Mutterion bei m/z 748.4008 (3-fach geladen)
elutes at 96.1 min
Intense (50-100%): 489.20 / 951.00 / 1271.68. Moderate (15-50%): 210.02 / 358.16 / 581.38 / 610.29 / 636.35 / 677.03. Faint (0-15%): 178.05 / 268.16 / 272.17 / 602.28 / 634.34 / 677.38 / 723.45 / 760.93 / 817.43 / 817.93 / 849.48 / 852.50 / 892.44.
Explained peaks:
268.16: internal PAV
272.17: y2
581.38: y5
634.34: y18+++
636.35: y12++
723.45: y7
817.43: y15++
852.50: y8
951.00: y18++
1271.68: y12
Plausible peptides:
#1 DVKPAVYQAPANHEAAPIVPR (0.90)
Modified residues: none
Formula: C101H159N29O29
Theoretical neutral mass: 2242.1859 Da
Share of listed intensity explained: 54%
Bonds covered: 7 of 20
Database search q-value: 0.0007
Protein's organism: Pseudomonas putida

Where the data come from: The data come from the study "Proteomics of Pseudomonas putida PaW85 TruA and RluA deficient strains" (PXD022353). Organism: Pseudomonas putida KT2440. The sample: strain: PaW85 (KT2440 isogenic); material: whole cells; genotype: rluA deletion; medium: M9 glucose + casamino acids; time: mid-log phase. Enzyme: trypsin. Measured on LTQ Orbitrap XL.